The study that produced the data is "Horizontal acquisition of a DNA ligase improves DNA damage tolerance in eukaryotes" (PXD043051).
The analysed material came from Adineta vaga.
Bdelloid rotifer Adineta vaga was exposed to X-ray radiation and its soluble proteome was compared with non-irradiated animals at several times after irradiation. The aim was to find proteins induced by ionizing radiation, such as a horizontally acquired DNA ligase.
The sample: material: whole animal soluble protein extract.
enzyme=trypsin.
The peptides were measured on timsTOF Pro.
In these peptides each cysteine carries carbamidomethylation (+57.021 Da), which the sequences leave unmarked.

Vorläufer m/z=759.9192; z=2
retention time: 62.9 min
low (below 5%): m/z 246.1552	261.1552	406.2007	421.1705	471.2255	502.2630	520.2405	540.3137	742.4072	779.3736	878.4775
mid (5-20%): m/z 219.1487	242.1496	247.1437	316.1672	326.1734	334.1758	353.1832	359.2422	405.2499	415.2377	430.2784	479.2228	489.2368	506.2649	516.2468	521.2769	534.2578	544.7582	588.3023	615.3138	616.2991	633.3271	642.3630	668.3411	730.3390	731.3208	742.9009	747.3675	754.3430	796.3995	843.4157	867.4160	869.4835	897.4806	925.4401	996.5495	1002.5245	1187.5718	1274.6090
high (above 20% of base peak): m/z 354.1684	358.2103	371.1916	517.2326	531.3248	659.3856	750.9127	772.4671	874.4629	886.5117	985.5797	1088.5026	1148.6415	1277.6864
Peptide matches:
  QLEYVNLQTALAR [high]
Molecular formula: C67H111N19O21; Calculated monoisotopic mass: 1517.8202 Da; Mass error: +2.4 ppm; Share of listed intensity explained: 64%; Measured neutral mass: 1517.824 Da
Peak annotations: y8+ at 886.5117, prec-H2O++ at 750.9127, y9+ at 985.5797, y6+ at 659.3856, y7+ at 772.4671, y10+ at 1148.6415, b4-NH3+ at 517.2326, b3+ at 371.1916, y5+ at 531.3248, y11+ at 1277.6864, b3-NH3+ at 354.1684, b5-NH3+ at 616.2991, b4+ at 534.2578, b3-H2O+ at 353.1832, y4+ at 430.2784, y8-NH3+ at 869.4835, b2+ at 242.1496, b6-NH3+ at 730.3390, b5-H2O+ at 615.3138, a4+ at 506.2649, b7-NH3+ at 843.4157, y3+ at 359.2422, b5+ at 633.3271, y6-NH3+ at 642.3630, b4-H2O+ at 516.2468, b6+ at 747.3675, int(LEY) at 406.2007, y2+ at 246.1552
Likely co-fragmented peptide: FVSVYEQFYPGGK (2+), giving b2+ at 247.1437, y3+ at 261.1552, b3+ at 334.1758, y4+ at 358.2103, y6+ at 668.3411, y7+ at 796.3995, y8+ at 925.4401, y9+ at 1088.5026, y10+ at 1187.5718, y11+ at 1274.6090